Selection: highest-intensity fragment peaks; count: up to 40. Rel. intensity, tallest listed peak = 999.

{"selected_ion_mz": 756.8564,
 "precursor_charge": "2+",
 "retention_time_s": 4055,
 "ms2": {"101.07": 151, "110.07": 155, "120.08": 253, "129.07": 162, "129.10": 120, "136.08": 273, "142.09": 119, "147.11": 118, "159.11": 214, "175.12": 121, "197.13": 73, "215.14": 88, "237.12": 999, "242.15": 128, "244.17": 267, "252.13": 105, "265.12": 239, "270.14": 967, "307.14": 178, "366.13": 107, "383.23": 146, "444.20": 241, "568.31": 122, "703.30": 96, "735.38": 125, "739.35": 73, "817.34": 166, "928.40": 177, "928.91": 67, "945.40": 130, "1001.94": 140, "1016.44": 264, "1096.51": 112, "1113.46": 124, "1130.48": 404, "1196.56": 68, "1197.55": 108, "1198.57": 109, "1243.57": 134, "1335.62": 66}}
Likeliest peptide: [Formyl]-LQINAQNC[Carbamidomethyl]VHC[Carbamidomethyl]K (prob. 90%)
Mods: formylation on the N-terminus, carbamidomethylation on C8 and carbamidomethylation on C11 | Molecular formula: C61H101N21O20S2 | Error: +0.6 ppm | Backbone bonds with an ion: 10 of 11 | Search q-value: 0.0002 | From protein: Electron transfer flavoprotein-ubiquinone oxidoreductase, mitochondrial (Etfdh, Q921G7) | Observed mass: 1511.698 Da
Peak identities:
101.07,immonium Q
110.07,immonium H
129.10,y1-18
142.09,b1
147.11,y1
242.15,a2
252.13,b2-18
270.14,b2
307.14,y2
383.23,b3
444.20,y3
568.31,b5
703.30,y5
817.34,y6
945.40,y7
1016.44,y8
1113.46,y9-17
1130.48,y9
1243.57,y10

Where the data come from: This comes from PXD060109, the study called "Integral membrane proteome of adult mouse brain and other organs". Derived from Mus musculus. Enzyme: trypsin.